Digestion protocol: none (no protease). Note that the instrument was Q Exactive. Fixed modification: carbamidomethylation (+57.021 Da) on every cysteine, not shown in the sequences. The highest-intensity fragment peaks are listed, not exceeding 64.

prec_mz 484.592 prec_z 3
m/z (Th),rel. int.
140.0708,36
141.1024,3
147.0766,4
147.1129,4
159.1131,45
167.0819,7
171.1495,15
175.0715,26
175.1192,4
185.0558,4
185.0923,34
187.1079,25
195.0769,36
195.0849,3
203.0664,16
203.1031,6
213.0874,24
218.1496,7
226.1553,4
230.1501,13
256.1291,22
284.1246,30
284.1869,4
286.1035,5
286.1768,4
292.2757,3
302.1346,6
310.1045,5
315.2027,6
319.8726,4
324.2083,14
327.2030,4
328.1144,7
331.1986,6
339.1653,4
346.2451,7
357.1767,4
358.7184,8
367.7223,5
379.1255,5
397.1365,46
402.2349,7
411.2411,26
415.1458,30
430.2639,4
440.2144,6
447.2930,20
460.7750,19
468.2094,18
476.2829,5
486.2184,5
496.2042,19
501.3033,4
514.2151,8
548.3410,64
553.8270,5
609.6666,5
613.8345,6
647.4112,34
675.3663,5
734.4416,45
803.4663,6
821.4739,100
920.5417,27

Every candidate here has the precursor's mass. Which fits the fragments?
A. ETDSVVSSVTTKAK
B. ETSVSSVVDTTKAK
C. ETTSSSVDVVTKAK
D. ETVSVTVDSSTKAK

Candidate A. The matched b and y ions number 14 for A, 5 for B, 5 for C and 4 for D.

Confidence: 0.99
Fragment annotation: y1 147.11; y2 218.15; y3 346.25; y4 447.29; y5 548.34; y6 647.41; y6^2+ 324.21; y7 734.44; y7^2+ 367.72; y8 821.47; y8^2+ 411.24; y9 920.54; y9^2+ 460.78; y11^2+ 553.83; y4-17 430.26; y6-18^2+ 315.20; y7-18^2+ 358.72; y8-18 803.47; y8-18^2+ 402.23; y10-18^2+ 501.30; b2-18 213.09; b3-18 328.11; b4-18 415.15; b5-18 514.22; a2 203.10; internal-SS-28 147.08; internal-SV-28 159.11; internal-SS 175.07; internal-DS-18 185.06; internal-SV 187.11; internal-DS 203.07; internal-TK 230.15; internal-DSV-18 284.12; internal-SVV 286.18; internal-DSV 302.13; internal-TTK 331.20